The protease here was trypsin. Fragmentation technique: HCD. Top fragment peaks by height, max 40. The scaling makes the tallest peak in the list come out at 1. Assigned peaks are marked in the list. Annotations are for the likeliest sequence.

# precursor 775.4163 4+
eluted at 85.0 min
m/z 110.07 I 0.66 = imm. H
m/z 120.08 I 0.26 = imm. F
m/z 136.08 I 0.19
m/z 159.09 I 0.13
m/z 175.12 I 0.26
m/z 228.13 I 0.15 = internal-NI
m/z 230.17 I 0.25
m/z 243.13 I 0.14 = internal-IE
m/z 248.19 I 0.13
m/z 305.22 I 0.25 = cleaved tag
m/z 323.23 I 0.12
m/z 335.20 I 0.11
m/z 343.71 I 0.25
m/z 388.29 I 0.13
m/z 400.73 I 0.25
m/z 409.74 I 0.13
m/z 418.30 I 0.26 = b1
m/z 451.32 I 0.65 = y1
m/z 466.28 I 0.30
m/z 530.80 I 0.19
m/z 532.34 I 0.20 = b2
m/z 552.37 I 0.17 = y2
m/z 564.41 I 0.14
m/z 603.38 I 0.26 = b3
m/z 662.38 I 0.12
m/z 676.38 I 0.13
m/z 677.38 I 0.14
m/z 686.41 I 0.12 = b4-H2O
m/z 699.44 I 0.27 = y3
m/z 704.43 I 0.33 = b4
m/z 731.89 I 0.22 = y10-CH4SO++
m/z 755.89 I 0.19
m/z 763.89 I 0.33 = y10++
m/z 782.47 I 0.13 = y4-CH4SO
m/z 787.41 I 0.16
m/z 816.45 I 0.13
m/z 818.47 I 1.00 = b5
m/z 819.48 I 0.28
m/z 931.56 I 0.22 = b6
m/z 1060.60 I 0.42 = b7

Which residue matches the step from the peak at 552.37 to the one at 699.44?
Subtraction gives 147.07, which matches the residue mass of phenylalanine (F) (147.07).

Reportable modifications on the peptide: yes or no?
Yes, it is modified: a TMTpro tag on the N-terminus, oxidation on M19 and a TMTpro tag on K22.

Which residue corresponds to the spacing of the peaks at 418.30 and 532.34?
A difference of 114.04 is observed; it matches asparagine (N), residue mass 114.04.

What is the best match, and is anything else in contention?
[TMTpro]-LNATNIELATVQPGQNFHM[Oxidation]FTK[TMTpro]
Estimated confidence: 90%
Alternative assignments: none in contention

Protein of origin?
Proteasome subunit alpha type-5 (PSMA5, P28066), residues 210 to 231.